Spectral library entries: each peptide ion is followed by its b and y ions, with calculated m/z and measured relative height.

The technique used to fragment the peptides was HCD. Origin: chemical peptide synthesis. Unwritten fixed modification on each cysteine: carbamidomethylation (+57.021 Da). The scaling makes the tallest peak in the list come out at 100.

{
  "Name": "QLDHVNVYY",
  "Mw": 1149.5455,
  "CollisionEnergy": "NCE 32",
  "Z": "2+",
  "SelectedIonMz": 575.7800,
  "mz_values": [182.081,345.145,354.177,494.236,593.304,707.347,806.416,969.479],
  "intensity_values": [79,24,27,12,21,76,100,15],
  "assignment": ["y1","y2","b6(2+)","b4","b5","b6","b7","b8"]
}

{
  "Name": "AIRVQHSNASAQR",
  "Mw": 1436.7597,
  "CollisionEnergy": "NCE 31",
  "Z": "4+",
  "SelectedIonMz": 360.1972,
  "mz_values": [175.119,185.128,187.611,231.127,302.835,303.178,341.230,353.211,374.215,396.727,435.712,440.298,453.749,461.247,489.267,532.284,532.783,568.357,646.327,705.415,733.359,792.448],
  "intensity_values": [35,2,2,2,4,58,4,26,100,31,2,2,79,37,29,7,3,23,4,9,4,2],
  "assignment": ["y1","b2","y3(2+)","y4(2+)","b8(3+)","y2","b3","b6(2+)","y3","b7(2+)","y8(2+)","b4","b8(2+)","y4","b9(2+)","y5","b10(2+)","b5","y6","b6","y7","b7"]
}

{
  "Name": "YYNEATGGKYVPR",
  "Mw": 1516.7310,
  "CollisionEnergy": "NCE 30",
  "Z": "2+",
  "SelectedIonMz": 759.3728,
  "mz_values": [175.119,272.172,327.134,371.240,388.724,439.248,441.177,474.767,534.303,539.288,570.219,596.309,641.257,662.398,677.841,719.420,776.441,856.347,877.489,948.526,984.442,1077.569,1147.505,1191.612,1246.574,1354.675],
  "intensity_values": [12,71,43,19,2,7,31,17,25,14,19,82,7,7,43,22,77,1,100,80,2,32,6,54,8,4],
  "assignment": ["y1","y2","b2","y3","y7(2+)","y8(2+)","b3","y9(2+)","y4","y10(2+)","b4","y11(2+)","b5","y5","y12(2+)","y6","y7","b8","y8","y9","b9","y10","b10","y11","b11","y12"]
}

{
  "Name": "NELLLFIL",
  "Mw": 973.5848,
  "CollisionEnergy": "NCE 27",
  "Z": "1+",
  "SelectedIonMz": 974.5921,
  "mz_values": [244.093,245.186,357.177,470.261,583.345,730.413,843.497],
  "intensity_values": [36,5,100,97,42,44,17],
  "assignment": ["b2","y2","b3","b4","b5","b6","b7"]
}

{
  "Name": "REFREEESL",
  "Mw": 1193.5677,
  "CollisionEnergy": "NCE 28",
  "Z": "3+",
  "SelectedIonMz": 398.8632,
  "mz_values": [132.102,219.134,286.151,295.164,359.685,424.206,433.219,488.728,532.244,976.448],
  "intensity_values": [38,9,4,3,7,43,3,100,85,2],
  "assignment": ["y1","y2","b2","b4(2+)","b5(2+)","b6(2+)","b3","b7(2+)","b8(2+)","b7"]
}

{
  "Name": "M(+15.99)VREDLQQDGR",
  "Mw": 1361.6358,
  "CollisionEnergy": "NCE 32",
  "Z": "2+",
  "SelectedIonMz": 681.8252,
  "mz_values": [175.119,232.140,347.167,475.226,603.284,608.307,647.282,716.369,831.396,888.424,960.438,1131.510],
  "intensity_values": [8,100,4,4,4,8,19,31,4,8,8,31],
  "assignment": ["y1","y2","y3","y4","y5","y10(2+)","b5","y6","y7","b7","y8","b9"]
}

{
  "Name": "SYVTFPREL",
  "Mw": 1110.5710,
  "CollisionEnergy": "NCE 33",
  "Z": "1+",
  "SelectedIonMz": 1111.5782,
  "mz_values": [251.103,350.171,451.219,514.298,598.287,661.367,762.414,851.441,861.483,980.484,1024.546],
  "intensity_values": [55,40,45,100,12,36,21,50,7,38,5],
  "assignment": ["b2","b3","b4","y4","b5","y5","y6","b7","y7","b8","y8"]
}

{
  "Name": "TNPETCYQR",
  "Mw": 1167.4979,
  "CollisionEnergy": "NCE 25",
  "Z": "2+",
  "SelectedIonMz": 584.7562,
  "mz_values": [175.119,216.098,466.241,477.211,534.232,626.271,727.319,856.362,953.415],
  "intensity_values": [1,20,2,100,3,3,8,3,38],
  "assignment": ["y1","b2","y3","y7(2+)","y8(2+)","y4","y5","y6","y7"]
}

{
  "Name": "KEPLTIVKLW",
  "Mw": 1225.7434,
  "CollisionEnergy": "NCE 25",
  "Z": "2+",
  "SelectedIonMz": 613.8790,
  "mz_values": [205.097,258.145,318.181,446.276,468.282,485.310,511.834,545.345,549.832,569.329,658.429,682.413,759.476,781.482,872.560,909.577,969.613,1022.661,1098.656],
  "intensity_values": [19,19,30,19,7,63,56,15,7,4,7,7,19,22,4,26,100,11,15],
  "assignment": ["y1","b2","y2","y3","b4","y8(2+)","b9(2+)","y4","y9(2+)","b5","y5","b6","y6","b7","y7","b8","y8","b9","y9"]
}

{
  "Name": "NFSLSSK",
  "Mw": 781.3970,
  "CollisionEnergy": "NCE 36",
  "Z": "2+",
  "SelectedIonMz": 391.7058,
  "mz_values": [147.113,234.145,262.119,321.177,349.151,434.261,521.293,668.361],
  "intensity_values": [49,59,6,100,1,37,40,4],
  "assignment": ["y1","y2","b2","y3","b3","y4","y5","y6"]
}